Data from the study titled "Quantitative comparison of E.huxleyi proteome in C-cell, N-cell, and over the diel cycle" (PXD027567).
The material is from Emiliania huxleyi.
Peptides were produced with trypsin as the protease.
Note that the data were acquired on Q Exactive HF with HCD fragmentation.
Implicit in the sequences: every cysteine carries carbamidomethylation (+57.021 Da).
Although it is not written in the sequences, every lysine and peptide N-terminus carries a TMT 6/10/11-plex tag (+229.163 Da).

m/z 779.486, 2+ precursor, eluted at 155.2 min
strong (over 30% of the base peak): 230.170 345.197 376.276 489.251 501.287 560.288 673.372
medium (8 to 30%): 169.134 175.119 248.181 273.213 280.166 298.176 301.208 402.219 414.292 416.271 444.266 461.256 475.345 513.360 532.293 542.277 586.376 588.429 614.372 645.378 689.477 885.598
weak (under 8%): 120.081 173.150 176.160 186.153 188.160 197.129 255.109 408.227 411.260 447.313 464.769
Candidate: DGSAIPVTLVK
Conf.: confident
Modifications: only the fixed ones
Explained intensity: 70%
Cleavages seen: 9 of 10
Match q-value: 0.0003
Protein: Large ribosomal subunit protein uL3c (rpl3, Q4G364)
Protein positions: 19-29
Taxon: Emiliania huxleyi
Measured neutral mass: 1556.957 Da
Stretches of unproven order: P6-V7
Fragment matches: 376.276: y1; 475.345: y2; 588.429: y3; 689.477: y4; 885.598: y6; 345.197: b1; 402.219: b2; 489.251: b3; 560.288: b4; 673.372: b5; 542.277: b4-18; 461.256: a3; 532.293: a4; 645.378: a5; 169.134: PV-28 internal; 197.129: PV internal; 280.166: PVT-18 internal; 298.176: PVT internal; 411.260: IPVT internal; 230.170: whole tag